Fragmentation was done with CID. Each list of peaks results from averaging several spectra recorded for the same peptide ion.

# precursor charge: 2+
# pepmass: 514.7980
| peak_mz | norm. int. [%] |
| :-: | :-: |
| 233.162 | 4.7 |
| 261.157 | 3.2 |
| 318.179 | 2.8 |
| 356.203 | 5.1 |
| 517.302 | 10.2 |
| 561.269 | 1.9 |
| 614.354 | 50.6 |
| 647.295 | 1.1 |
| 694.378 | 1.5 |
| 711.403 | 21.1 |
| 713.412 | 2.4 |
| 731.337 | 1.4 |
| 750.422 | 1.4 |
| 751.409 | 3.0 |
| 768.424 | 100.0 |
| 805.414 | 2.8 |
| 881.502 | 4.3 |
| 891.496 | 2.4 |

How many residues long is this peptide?
Residue count: 10.

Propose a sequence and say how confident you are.
FIGPPASAIR
Conf.: 0.99
Other possibilities: none found

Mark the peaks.
517.30 -> y(5), 614.35 -> y(6), 711.40 -> y(7), 356.20 -> y(7)(2+), 768.42 -> y(8), 881.50 -> y(9), 261.16 -> b(2), 318.18 -> b(3), 694.38 -> y(7)-NH3, 750.42 -> y(8)-H2O, 751.41 -> y(8)-NH3, 233.16 -> a(2)

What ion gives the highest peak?
The ion observed at m/z 768.424 is y(8). It represents the last 8 residues (GPPASAIR), charge 1+.

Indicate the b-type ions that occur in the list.
b2 and b3.

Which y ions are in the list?
y5, y6, y7, y8 and y9.